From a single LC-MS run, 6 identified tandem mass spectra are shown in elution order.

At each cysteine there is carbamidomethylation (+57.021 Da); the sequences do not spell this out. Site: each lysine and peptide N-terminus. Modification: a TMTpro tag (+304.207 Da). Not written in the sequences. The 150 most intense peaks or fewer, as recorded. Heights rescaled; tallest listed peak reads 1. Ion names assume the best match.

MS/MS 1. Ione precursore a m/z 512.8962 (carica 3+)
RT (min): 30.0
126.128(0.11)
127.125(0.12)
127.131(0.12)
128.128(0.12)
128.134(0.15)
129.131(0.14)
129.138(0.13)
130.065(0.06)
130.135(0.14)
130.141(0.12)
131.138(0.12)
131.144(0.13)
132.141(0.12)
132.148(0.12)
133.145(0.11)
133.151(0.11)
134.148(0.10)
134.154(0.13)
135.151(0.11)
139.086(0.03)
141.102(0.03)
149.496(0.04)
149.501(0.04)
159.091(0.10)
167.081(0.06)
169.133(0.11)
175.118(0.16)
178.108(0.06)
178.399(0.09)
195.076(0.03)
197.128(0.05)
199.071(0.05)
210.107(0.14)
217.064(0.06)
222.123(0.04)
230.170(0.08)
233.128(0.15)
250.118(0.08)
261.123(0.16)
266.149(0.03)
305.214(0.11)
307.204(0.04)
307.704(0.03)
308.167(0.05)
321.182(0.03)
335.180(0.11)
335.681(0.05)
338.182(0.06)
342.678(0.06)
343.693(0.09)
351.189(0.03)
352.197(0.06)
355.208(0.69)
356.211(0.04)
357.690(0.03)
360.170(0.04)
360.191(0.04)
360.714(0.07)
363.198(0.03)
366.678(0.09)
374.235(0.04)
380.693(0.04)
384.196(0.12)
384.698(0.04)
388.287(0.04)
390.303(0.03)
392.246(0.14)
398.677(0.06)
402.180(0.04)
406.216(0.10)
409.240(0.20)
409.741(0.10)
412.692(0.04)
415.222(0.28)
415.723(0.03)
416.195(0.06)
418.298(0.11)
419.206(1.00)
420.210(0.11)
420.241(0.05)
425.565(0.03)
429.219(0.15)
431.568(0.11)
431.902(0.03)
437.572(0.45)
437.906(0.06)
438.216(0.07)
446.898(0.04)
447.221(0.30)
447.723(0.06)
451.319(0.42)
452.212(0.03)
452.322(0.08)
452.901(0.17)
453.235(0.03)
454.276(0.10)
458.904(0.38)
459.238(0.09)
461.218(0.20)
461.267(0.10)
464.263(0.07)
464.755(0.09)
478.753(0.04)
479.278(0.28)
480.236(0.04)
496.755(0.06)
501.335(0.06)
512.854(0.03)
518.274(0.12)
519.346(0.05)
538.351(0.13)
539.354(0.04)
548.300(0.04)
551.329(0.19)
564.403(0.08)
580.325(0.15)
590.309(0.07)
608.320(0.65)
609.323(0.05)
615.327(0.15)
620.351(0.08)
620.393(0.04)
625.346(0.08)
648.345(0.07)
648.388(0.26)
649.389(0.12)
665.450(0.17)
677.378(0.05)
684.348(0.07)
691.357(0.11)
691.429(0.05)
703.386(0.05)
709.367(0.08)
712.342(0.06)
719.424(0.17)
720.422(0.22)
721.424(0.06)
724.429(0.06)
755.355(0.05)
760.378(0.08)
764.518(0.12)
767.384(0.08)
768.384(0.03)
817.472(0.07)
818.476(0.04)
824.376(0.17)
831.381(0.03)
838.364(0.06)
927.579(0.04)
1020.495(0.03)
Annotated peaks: 175.118: y1 +R; 419.206: y3 +PM[Oxidation]; 210.107: y3 2+; 518.274: y4 +V; 615.327: y5 +P; 308.167: y5 2+; 392.246: b1 +S; 479.278: b2 +S; 608.320: b3 +E; 755.355: b4 +M[Oxidation]; 355.208: y3-CH4SO; 402.180: y3-NH3; 178.108: y3-CH4SO 2+; 454.276: y4-CH4SO; 551.329: y5-CH4SO; 684.348: y6-H3PO4; 342.678: y6-H3PO4 2+; 831.381: y7-H3PO4; 416.195: y7-H3PO4 2+; 461.267: b2-H2O; 590.309: b3-H2O; 691.357: b4-CH4SO; 824.376: b5-H3PO4; 1020.495: b7-H3PO4; 580.325: a3; 480.236: precursor-H3PO4 3+; 305.214: intact tag; 126.128: reporter; 127.125: reporter; 127.131: reporter; 128.128: reporter; 128.134: reporter; 129.131: reporter; 129.138: reporter; 130.135: reporter; 130.141: reporter; 131.138: reporter; 131.144: reporter; 132.141: reporter; 132.148: reporter; 133.145: reporter; 133.151: reporter; 134.148: reporter; 134.154: reporter; 135.151: reporter; 356.211: y3-CH4SO isotope; 420.210: y3 isotope; 609.323: b3 isotope
Peptide candidates: {"SSEM[Oxidation]S[Phospho]PVPM[Oxidation]R": 0.99}
Modifications: oxidation on M4, phosphorylation on S5 and oxidation on M9
Calculated mass: 1535.6686 Da
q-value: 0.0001
Source protein: Rap guanine nucleotide exchange factor 6 (RAPGEF6, Q8TEU7)
Organism: Homo sapiens
Measured neutral mass: 1535.667 Da

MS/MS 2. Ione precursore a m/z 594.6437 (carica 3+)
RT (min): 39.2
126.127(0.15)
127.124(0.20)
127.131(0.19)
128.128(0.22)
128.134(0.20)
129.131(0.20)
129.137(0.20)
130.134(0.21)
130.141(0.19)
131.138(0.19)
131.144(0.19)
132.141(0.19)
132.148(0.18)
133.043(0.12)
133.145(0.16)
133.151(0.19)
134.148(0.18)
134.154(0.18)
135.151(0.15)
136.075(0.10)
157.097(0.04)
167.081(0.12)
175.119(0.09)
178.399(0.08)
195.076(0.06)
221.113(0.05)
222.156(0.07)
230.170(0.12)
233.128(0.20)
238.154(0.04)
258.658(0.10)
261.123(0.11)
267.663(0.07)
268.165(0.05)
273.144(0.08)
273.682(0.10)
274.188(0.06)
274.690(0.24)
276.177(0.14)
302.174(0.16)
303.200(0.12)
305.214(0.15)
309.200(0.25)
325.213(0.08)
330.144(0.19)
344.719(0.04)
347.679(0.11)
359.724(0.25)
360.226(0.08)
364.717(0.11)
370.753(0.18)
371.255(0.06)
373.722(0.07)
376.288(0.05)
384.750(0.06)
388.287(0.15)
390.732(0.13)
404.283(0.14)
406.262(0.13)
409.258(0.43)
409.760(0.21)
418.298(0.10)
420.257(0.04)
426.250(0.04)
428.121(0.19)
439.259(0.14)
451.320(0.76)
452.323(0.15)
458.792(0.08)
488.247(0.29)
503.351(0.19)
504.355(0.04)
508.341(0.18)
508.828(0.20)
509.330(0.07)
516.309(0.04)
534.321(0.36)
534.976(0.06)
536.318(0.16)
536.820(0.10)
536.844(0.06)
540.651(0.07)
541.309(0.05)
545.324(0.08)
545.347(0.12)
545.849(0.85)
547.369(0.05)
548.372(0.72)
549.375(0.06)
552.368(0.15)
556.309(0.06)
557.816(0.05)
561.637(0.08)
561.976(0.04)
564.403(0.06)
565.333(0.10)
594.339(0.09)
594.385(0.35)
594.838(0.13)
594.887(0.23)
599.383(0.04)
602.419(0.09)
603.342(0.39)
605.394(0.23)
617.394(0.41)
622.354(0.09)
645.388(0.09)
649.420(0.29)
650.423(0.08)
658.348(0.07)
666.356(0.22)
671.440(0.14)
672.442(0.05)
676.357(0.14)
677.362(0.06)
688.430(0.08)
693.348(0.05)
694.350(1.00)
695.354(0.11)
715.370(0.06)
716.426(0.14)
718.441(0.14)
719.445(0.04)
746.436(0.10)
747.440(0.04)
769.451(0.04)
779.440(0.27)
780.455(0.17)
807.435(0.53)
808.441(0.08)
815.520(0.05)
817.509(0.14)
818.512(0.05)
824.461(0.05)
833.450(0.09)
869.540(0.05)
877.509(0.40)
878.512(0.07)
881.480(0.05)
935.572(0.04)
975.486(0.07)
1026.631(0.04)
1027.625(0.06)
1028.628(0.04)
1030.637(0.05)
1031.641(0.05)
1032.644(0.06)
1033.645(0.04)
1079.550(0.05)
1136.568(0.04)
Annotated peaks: 451.320: y1 +K; 548.372: y2 +P; 274.690: y2 2+; 715.370: y3 +S[Phospho]; 975.486: y5 +PY; 488.247: y5 2+; 406.262: b1 +T; 534.321: b2 +Q; 694.350: b3 +C; 807.435: b4 +I; 617.394: y3-H3PO4; 309.200: y3-H3PO4 2+; 780.455: y4-H3PO4; 390.732: y4-H3PO4 2+; 877.509: y5-H3PO4; 439.259: y5-H3PO4 2+; 516.309: b2-H2O; 1136.568: b7-H3PO4; 666.356: a3; 779.440: a4; 428.121: internal-PYS[Phospho]; 133.043: C(cam) immonium; 136.075: Y immonium; 305.214: intact tag; 126.127: reporter; 127.124: reporter; 127.131: reporter; 128.128: reporter; 128.134: reporter; 129.131: reporter; 129.137: reporter; 130.134: reporter; 130.141: reporter; 131.138: reporter; 131.144: reporter; 132.141: reporter; 132.148: reporter; 133.145: reporter; 133.151: reporter; 134.148: reporter; 134.154: reporter; 135.151: reporter; 452.323: y1 isotope; 549.375: y2 isotope; 695.354: b3 isotope; 808.441: b4 isotope; 878.512: y5-H3PO4 isotope
Peptide candidates: {"TQCIPYS[Phospho]PK": 0.99}
Modifications: phosphorylation on S7
Calculated mass: 1780.9080 Da
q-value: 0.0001
Source protein: TATA box-binding protein-associated factor RNA polymerase I subunit D (TAF1D, Q9H5J8)
Organism: Homo sapiens
Measured neutral mass: 1780.909 Da

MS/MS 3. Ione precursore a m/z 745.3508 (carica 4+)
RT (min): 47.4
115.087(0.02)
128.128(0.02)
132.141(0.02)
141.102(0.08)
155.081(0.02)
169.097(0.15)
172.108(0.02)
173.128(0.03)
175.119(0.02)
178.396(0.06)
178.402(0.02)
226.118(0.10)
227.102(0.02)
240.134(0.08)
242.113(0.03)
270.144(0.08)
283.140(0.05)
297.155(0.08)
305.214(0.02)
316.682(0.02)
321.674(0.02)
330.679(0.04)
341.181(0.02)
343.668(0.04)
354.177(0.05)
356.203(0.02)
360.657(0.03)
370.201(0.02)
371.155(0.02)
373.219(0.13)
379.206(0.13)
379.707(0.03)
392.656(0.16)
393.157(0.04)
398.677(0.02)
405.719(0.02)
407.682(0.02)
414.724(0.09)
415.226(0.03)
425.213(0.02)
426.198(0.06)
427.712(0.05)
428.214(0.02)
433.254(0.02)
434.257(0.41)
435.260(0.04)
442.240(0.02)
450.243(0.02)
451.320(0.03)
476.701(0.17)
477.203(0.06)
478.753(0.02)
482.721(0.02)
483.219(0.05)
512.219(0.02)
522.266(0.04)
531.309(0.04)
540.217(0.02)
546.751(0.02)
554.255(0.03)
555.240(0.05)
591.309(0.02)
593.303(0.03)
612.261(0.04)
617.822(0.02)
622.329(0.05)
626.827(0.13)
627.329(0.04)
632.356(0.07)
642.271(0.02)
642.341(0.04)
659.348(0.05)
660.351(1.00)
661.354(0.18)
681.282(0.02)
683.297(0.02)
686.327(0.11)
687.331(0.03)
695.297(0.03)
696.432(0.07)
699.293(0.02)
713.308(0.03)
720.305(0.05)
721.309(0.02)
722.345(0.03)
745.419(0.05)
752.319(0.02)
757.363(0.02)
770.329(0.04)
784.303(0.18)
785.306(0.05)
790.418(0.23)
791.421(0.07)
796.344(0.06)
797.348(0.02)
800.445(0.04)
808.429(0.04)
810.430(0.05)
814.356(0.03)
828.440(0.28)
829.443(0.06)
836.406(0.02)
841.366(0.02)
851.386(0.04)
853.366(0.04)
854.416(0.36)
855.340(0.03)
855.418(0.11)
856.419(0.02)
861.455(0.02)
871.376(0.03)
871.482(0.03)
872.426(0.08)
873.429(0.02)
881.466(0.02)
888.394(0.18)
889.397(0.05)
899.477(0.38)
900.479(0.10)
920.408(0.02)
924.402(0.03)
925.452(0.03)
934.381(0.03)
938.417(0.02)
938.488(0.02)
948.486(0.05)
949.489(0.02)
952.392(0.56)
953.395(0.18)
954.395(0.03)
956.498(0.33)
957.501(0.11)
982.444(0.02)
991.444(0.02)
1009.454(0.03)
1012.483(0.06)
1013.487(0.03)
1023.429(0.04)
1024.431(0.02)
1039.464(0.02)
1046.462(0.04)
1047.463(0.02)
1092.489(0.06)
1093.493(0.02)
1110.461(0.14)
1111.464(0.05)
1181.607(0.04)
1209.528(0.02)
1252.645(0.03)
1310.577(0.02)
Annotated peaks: 175.119: y1 +R; 373.219: y3 +PT; 540.217: y4 +S[Phospho]; 784.303: y6 +PM[Oxidation]; 392.656: y6 2+; 855.340: y7 +A; 952.392: y8 +P; 476.701: y8 2+; 1023.429: y9 +A; 512.219: y9 2+; 1110.461: y10 +S; 1209.528: y11 +V; 1310.577: y12 +T; 434.257: b1 +E; 531.309: b2 +P; 660.351: b3 +E; 828.440: b5 +PA; 899.477: b6 +A; 956.498: b7 +G; 1181.607: b9 +PQ; 1252.645: b10 +A; 442.240: y4-H3PO4; 686.327: y6-H3PO4; 720.305: y6-CH4SO; 343.668: y6-H3PO4 2+; 360.657: y6-CH4SO 2+; 757.363: y7-H3PO4; 854.416: y8-H3PO4; 888.394: y8-CH4SO; 934.381: y8-H2O; 427.712: y8-H3PO4 2+; 925.452: y9-H3PO4; 1012.483: y10-H3PO4; 1046.462: y10-CH4SO; 642.341: b3-H2O; 810.430: b5-H2O; 881.466: b6-H2O; 938.488: b7-H2O; 632.356: a3; 800.445: a5; 871.482: a6; 141.102: internal-PA-CO; 155.081: internal-GP; 169.097: internal-PA; 226.118: internal-PQ; 227.102: internal-PE; 240.134: internal-PAA; 283.140: internal-GPQ; 297.155: internal-PQA; 354.177: internal-AGPQ; 426.198: internal-PQAE; 522.266: internal-PAAGPQ; 555.240: internal-PQAEE; 642.271: internal-PQAEES; 305.214: intact tag; 128.128: reporter; 132.141: reporter; 393.157: y6 2+ isotope; 428.214: y8-H3PO4 2+ isotope; 435.260: b1 isotope; 477.203: y8 2+ isotope; 661.354: b3 isotope; 687.331: y6-H3PO4 isotope; 721.309: y6-CH4SO isotope; 785.306: y6 isotope; 829.443: b5 isotope; 855.418: y8-H3PO4 isotope; 856.419: y8-H3PO4 2nd isotope; 889.397: y8-CH4SO isotope; 900.479: b6 isotope; 953.395: y8 isotope; 954.395: y8 2nd isotope; 957.501: b7 isotope; 1013.487: y10-H3PO4 isotope; 1024.431: y9 isotope; 1047.463: y10-CH4SO isotope; 1111.464: y10 isotope
Peptide candidates: {"EPEPAAGPQAEESATVSAPAPM[Oxidation]S[Phospho]PTR": 0.99}
Modifications: oxidation on M22 and phosphorylation on S23
Calculated mass: 2977.3701 Da
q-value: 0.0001
Source protein: Sodium channel modifier 1 (SCNM1, Q9BWG6)
Organism: Homo sapiens
Measured neutral mass: 2977.374 Da

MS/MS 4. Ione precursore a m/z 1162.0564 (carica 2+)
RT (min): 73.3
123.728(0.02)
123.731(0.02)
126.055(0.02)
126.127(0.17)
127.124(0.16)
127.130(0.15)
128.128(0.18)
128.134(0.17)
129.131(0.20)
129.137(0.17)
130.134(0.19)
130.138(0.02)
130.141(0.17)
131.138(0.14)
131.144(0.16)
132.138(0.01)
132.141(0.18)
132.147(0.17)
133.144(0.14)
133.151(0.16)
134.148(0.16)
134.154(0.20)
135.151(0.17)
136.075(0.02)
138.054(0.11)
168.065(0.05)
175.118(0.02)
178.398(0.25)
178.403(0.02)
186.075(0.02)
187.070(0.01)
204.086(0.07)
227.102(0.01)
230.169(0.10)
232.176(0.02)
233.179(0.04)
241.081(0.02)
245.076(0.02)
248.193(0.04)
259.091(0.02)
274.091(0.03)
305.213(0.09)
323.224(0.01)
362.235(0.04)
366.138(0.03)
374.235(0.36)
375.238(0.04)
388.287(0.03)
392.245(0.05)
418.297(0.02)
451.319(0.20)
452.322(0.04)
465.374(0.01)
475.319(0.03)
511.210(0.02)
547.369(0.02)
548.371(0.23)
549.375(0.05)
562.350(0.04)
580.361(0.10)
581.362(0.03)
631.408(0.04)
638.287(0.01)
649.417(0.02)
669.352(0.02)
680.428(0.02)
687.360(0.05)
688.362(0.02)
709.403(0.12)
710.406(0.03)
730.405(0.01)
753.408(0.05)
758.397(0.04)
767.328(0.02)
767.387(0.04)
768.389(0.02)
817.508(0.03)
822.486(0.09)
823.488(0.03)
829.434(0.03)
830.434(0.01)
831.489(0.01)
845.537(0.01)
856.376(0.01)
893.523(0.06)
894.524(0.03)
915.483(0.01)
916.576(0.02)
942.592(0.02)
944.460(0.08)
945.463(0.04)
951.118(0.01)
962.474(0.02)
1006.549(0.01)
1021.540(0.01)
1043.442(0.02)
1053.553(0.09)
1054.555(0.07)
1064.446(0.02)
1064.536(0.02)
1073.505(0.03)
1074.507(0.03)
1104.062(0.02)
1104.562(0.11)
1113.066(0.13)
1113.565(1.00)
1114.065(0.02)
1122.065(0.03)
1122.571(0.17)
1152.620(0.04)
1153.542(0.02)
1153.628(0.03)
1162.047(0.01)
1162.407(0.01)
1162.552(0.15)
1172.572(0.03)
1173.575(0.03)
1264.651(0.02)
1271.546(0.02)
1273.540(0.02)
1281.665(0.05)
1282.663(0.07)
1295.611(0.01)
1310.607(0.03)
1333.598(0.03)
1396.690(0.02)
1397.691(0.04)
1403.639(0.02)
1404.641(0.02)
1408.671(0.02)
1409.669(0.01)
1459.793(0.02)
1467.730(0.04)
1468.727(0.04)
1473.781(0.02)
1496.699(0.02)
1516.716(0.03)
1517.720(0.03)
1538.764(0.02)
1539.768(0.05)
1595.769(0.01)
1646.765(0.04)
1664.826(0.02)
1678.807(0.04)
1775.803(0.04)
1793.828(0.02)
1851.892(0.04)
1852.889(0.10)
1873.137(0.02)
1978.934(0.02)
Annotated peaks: 451.319: y1 +K; 580.361: y2 +E; 709.403: y3 +E; 822.486: y4 +L; 893.523: y5 +A; 1053.553: y6 +C; 1152.620: y7 +V; 1281.665: y8 +E; 1396.690: y9 +D; 1467.730: y10 +A; 1538.764: y11 +A; 1851.892: y14 +PSE; 856.376: b5; 562.350: y2-H2O; 638.287: b3-H2O; 687.360: b4-H3PO4; 767.328: b4-H2O; 758.397: b5-H3PO4; 829.434: b6-H3PO4; 944.460: b7-H3PO4; 1073.505: b8-H3PO4; 1172.572: b9-H3PO4; 1403.639: b11-H3PO4; 1516.716: b12-H3PO4; 1113.066: precursor-H3PO4 2+; 1153.542: precursor-NH3 2+; 1162.047: precursor 2+; 305.213: intact tag; 126.127: reporter; 127.124: reporter; 127.130: reporter; 128.128: reporter; 128.134: reporter; 129.131: reporter; 129.137: reporter; 130.134: reporter; 130.138: reporter; 130.141: reporter; 131.138: reporter; 131.144: reporter; 132.138: reporter; 132.141: reporter; 132.147: reporter; 133.144: reporter; 133.151: reporter; 134.148: reporter; 134.154: reporter; 135.151: reporter; 452.322: y1 isotope; 581.362: y2 isotope; 688.362: b4-H3PO4 isotope; 710.406: y3 isotope; 823.488: y4 isotope; 830.434: b6-H3PO4 isotope; 894.524: y5 isotope; 945.463: b7-H3PO4 isotope; 1054.555: y6 isotope; 1074.507: b8-H3PO4 isotope; 1153.628: y7 isotope; 1173.575: b9-H3PO4 isotope; 1282.663: y8 isotope; 1404.641: b11-H3PO4 isotope; 1468.727: y10 isotope; 1517.720: b12-H3PO4 isotope
Peptide candidates: {"S[Phospho]PSEAADEVCALEEK": 0.98}
Modifications: phosphorylation on S1
Calculated mass: 2322.0948 Da
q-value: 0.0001
Source protein: Ran-binding protein 3 (RANBP3, Q9H6Z4)
Organism: Homo sapiens
Measured neutral mass: 2322.098 Da

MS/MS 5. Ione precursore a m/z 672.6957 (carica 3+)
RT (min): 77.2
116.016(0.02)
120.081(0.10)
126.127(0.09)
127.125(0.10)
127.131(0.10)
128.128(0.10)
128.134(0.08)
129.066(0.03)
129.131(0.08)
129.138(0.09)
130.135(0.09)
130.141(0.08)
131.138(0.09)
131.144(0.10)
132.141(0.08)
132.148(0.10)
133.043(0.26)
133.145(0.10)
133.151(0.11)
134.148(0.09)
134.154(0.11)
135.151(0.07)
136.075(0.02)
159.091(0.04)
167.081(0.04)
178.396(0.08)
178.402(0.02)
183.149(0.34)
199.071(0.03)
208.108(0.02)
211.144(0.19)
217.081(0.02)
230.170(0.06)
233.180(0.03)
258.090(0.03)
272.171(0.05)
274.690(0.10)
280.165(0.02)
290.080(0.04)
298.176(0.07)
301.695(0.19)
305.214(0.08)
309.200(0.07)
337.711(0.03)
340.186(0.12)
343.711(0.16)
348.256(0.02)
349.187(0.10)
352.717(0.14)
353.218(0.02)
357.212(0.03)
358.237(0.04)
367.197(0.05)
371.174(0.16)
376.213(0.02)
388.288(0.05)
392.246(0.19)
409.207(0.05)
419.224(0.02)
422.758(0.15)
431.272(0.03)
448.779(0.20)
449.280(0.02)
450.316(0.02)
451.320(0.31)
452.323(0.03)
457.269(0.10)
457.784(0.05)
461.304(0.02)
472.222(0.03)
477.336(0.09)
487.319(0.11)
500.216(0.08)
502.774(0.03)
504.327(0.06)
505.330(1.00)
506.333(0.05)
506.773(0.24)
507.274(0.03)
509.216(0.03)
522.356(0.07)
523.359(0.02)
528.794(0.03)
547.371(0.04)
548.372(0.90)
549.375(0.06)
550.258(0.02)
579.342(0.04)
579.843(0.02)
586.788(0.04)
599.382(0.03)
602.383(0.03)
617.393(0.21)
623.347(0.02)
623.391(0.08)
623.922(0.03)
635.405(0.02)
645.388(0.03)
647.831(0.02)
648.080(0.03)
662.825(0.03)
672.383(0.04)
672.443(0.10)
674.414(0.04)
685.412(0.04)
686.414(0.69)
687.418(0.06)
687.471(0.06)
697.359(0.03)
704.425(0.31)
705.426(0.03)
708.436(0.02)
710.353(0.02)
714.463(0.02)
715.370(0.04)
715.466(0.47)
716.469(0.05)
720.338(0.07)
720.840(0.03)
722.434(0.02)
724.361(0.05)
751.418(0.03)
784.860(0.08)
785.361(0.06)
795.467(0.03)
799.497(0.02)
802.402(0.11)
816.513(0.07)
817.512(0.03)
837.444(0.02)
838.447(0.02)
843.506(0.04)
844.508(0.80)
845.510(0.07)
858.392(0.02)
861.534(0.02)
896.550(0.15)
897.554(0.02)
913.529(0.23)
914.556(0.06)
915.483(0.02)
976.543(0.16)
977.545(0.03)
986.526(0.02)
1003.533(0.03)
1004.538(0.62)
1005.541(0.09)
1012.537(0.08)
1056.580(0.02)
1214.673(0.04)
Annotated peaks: 451.320: y1 +K; 548.372: y2 +P; 274.690: y2 2+; 715.370: y3 +S[Phospho]; 802.402: y4 +S; 915.483: y5 +L; 1012.537: y6 +P; 506.773: y6 2+; 586.788: y7 2+ +C; 392.246: b1 +S; 505.330: b2 +I; 602.383: b3 +P; 715.466: b4 +L; 844.508: b5 +E; 1004.538: b6 +C; 1214.673: b8 +PL; 617.393: y3-H3PO4; 697.359: y3-H2O; 309.200: y3-H3PO4 2+; 349.187: y3-H2O 2+; 704.425: y4-H3PO4; 352.717: y4-H3PO4 2+; 914.556: y6-H3PO4; 457.784: y6-H3PO4 2+; 487.319: b2-H2O; 986.526: b6-H2O; 477.336: a2; 687.471: a4; 816.513: a5; 976.543: a6; 183.149: internal-IP-CO; 211.144: internal-IP; 258.090: internal-CP; 280.165: internal-PLS-H2O; 290.080: internal-EC; 298.176: internal-PLS; 340.186: internal-PLE; 371.174: internal-CPL; 500.216: internal-PLEC; 710.353: internal-PLECPL; 133.043: C(cam) immonium; 305.214: intact tag; 126.127: reporter; 127.125: reporter; 127.131: reporter; 128.128: reporter; 128.134: reporter; 129.131: reporter; 129.138: reporter; 130.135: reporter; 130.141: reporter; 131.138: reporter; 131.144: reporter; 132.141: reporter; 132.148: reporter; 133.145: reporter; 133.151: reporter; 134.148: reporter; 134.154: reporter; 135.151: reporter; 353.218: y4-H3PO4 2+ isotope; 452.323: y1 isotope; 506.333: b2 isotope; 507.274: y6 2+ isotope; 549.375: y2 isotope; 705.426: y4-H3PO4 isotope; 716.469: b4 isotope; 817.512: a5 isotope; 845.510: b5 isotope; 977.545: a6 isotope; 1005.541: b6 isotope
Peptide candidates: {"SIPLECPLSS[Phospho]PK": 0.99}
Modifications: phosphorylation on S10
Calculated mass: 2015.0660 Da
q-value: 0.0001
Source protein: A-kinase anchor protein 1, mitochondrial (AKAP1, Q92667)
Organism: Homo sapiens
Measured neutral mass: 2015.065 Da

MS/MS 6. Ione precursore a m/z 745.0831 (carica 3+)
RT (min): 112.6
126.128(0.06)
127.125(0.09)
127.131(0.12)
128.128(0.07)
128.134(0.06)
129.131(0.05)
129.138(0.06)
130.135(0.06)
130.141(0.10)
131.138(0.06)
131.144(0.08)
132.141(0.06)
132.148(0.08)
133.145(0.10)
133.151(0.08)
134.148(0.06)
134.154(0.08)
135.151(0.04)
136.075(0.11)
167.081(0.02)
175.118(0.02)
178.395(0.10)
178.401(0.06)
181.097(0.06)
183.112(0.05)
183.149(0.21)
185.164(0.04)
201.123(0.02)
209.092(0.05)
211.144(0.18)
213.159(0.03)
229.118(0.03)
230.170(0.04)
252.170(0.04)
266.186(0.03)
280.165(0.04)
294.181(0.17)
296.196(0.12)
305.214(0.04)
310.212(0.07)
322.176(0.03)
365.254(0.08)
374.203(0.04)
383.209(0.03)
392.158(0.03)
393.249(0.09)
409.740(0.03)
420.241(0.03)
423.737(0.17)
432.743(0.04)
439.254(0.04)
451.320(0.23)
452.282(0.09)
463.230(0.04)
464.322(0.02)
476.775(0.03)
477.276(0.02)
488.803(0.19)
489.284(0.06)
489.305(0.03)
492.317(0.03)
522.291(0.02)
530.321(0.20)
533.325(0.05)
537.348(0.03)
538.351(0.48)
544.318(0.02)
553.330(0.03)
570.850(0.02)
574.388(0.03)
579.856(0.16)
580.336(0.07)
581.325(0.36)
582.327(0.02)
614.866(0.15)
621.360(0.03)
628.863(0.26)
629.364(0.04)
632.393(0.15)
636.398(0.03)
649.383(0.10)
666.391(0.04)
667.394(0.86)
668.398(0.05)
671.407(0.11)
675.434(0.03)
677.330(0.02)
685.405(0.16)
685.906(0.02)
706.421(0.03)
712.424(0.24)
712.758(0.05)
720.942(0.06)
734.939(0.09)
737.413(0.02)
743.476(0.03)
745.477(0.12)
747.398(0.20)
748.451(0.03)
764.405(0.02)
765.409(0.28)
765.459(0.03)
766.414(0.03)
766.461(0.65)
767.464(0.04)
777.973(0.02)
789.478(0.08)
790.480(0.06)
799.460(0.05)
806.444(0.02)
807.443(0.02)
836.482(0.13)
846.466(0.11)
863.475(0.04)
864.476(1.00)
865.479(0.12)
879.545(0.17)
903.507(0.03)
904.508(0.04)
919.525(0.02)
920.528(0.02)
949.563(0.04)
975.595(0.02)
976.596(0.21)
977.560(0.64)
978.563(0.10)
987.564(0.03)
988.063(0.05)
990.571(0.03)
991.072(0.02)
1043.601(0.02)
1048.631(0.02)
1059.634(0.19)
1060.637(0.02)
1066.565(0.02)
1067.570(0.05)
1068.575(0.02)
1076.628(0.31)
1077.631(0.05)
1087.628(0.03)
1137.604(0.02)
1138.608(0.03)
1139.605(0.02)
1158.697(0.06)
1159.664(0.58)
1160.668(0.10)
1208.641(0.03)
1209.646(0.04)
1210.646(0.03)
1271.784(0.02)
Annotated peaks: 451.320: y1 +K; 538.351: y2 +S; 667.394: y3 +E; 766.461: y4 +V; 879.545: y5 +L; 976.596: y6 +P; 488.803: y6 2+; 452.282: b1 +F; 581.325: b2 +E; 765.409: b4 +PS; 864.476: b5 +V; 977.560: b6 +I; 1076.628: b7 +V; 649.383: y3-H2O; 748.451: y4-H2O; 1059.634: y7-H3PO4; 530.321: y7-H3PO4 2+; 1158.697: y8-H3PO4; 579.856: y8-H3PO4 2+; 1271.784: y9-H3PO4; 636.398: y9-H3PO4 2+; 777.973: y12-H3PO4 2+; 747.398: b4-H2O; 846.466: b5-H2O; 1159.664: b8-H3PO4; 553.330: a2; 737.413: a4; 836.482: a5; 949.563: a6; 1048.631: a7; 712.424: precursor-H3PO4 3+; 183.149: internal-PL-CO; 185.164: internal-VI-CO; 201.123: internal-VE-CO; 211.144: internal-PL; 213.159: internal-VI; 229.118: internal-VE; 310.212: internal-PLV; 392.158: internal-T[Phospho]PL; 439.254: internal-PLVE; 677.330: internal-PSVIVT[Phospho]; 305.214: intact tag; 126.128: reporter; 127.125: reporter; 127.131: reporter; 128.128: reporter; 128.134: reporter; 129.131: reporter; 129.138: reporter; 130.135: reporter; 130.141: reporter; 131.138: reporter; 131.144: reporter; 132.141: reporter; 132.148: reporter; 133.145: reporter; 133.151: reporter; 134.148: reporter; 134.154: reporter; 135.151: reporter; 489.305: y6 2+ isotope; 582.327: b2 isotope; 668.398: y3 isotope; 712.758: precursor-H3PO4 3+ isotope; 766.414: b4 isotope; 767.464: y4 isotope; 865.479: b5 isotope; 978.563: b6 isotope; 1060.637: y7-H3PO4 isotope; 1077.631: b7 isotope; 1160.668: b8-H3PO4 isotope
Peptide candidates: {"FEPSVIVT[Phospho]PLVESK": 0.99}
Modifications: phosphorylation on T8
Calculated mass: 2232.2304 Da
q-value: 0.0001
Source protein: CASP8-associated protein 2 (CASP8AP2, Q9UKL3)
Organism: Homo sapiens
Measured neutral mass: 2232.227 Da

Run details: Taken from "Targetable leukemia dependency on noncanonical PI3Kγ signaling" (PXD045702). The sample analysed here came from Homo sapiens. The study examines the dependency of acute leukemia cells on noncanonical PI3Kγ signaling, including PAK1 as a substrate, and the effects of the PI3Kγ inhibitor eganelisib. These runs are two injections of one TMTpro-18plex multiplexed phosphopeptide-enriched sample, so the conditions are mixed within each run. Sample conditions: extract: phosphopeptide enrichment (Fe-NTA). Proteins were digested with trypsin. The instrument was Orbitrap Fusion Lumos, and the fragmentation method was HCD.